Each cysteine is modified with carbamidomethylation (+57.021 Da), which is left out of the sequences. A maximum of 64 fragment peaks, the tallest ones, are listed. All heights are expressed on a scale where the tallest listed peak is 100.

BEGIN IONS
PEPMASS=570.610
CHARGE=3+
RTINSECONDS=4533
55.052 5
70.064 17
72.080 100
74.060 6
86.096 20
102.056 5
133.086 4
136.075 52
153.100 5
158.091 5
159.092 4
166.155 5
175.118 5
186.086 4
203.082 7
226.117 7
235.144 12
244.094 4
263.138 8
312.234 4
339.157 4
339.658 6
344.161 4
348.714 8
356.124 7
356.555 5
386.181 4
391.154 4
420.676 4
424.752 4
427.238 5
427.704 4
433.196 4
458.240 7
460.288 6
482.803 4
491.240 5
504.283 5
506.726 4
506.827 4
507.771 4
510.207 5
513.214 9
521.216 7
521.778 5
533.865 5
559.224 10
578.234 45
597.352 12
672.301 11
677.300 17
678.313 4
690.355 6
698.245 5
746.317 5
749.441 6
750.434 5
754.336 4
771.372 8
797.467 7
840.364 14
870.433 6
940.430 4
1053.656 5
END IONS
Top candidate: WADADIVVYVGCGER
Est. probability: 0.90
Other contenders: none
Modified residues: only the fixed ones; Calculated monoisotopic mass: 1708.7879 Da; Intensity explained: 57%; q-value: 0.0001; Protein: A-type ATP synthase subunit A (atpA, I3R1D1); Taxon: Haloferax mediterranei; Precursor neutral mass: 1708.808 Da
Fragment annotation:
175.118  y1
521.216  y4
578.234  y5
677.300  y6
339.157  y6(2+)
840.364  y7
559.224  b5
672.301  b6
771.372  b7
870.433  b8
158.091  y1-NH3
344.161  y3-NH3
235.144  VY-CO internal
263.138  VY internal
72.080  immonium V
86.096  immonium L/I
102.056  immonium E
136.075  immonium Y
159.092  immonium W

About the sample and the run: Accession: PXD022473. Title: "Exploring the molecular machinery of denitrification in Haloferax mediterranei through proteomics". The analysed material came from Haloferax mediterranei ATCC 33500. The sample: strain: R-4 (ATCC 33500); material: membrane fraction (detergent micelles); genotype: wild type; treatment: anaerobic with 50 mM nitrate (denitrifying); time: 6 days anaerobic incubation; medium: 20% salt water with 0.5% yeast extract; extract: Triton X-100 solubilised membrane proteins; method: reversed-phase peptide LC, positive ESI QTOF, Auto MS/MS. The proteins underwent trypsin digestion. Spectra were acquired by CID fragmentation.